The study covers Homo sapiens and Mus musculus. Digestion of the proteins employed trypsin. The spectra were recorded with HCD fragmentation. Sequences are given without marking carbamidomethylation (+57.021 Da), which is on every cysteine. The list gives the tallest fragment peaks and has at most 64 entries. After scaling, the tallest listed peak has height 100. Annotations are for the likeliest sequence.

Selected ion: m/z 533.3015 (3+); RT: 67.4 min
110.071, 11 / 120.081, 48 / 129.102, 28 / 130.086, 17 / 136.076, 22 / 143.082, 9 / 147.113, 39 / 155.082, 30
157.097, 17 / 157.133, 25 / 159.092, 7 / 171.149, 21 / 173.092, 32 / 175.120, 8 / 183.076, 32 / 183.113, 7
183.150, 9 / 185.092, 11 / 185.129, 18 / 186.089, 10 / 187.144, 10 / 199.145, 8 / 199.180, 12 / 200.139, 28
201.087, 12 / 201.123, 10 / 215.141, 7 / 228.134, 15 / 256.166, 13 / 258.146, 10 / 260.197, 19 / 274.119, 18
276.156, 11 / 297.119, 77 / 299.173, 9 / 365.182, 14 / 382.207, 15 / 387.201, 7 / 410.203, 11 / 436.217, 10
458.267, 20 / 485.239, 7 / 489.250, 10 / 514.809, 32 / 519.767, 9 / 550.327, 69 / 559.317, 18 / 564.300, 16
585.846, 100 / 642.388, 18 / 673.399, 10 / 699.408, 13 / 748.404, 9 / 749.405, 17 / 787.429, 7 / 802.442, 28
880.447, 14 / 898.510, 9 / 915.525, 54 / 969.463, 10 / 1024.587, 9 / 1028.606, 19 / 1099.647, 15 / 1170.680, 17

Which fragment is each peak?
147.113 (y1 +K); 276.156 (y2 +E); 673.399 (y5 +RLQ); 802.442 (y6 +E); 915.525 (y7 +I); 458.267 (y7 2+); 1028.606 (y8 +I); 514.809 (y8 2+); 1099.647 (y9 +A); 550.327 (y9 2+); 1170.680 (y10 +A); 585.846 (y10 2+); 642.388 (y11 2+ +L); 699.408 (y12 2+ +N); 201.087 (b2 +EA); 129.102 (y1-H2O); 130.086 (y1-NH3); 258.146 (y2-H2O); 183.076 (b2-H2O); 297.119 (b3-H2O); 410.203 (b4-H2O); 173.092 (a2); 143.082 (int AA); 157.133 (int LA-CO); 185.129 (int LA); 186.089 (int AN); 200.139 (int NL-CO); 228.134 (int NL); 256.166 (int LAA); 299.173 (int ANL)

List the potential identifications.
EANLAAIIERLQEK
Reliability: 99%

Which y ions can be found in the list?
y1, y2, y5, y6, y7, y8, y9, y10, y11 and y12.

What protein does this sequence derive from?
Stathmin-2 (STMN2, Q93045, Homo sapiens), residues 147 to 160 (shared; other genes: 1).

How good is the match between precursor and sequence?
Since the calculated m/z is 533.3018, the error works out to -0.5 ppm.

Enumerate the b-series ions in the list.
b2.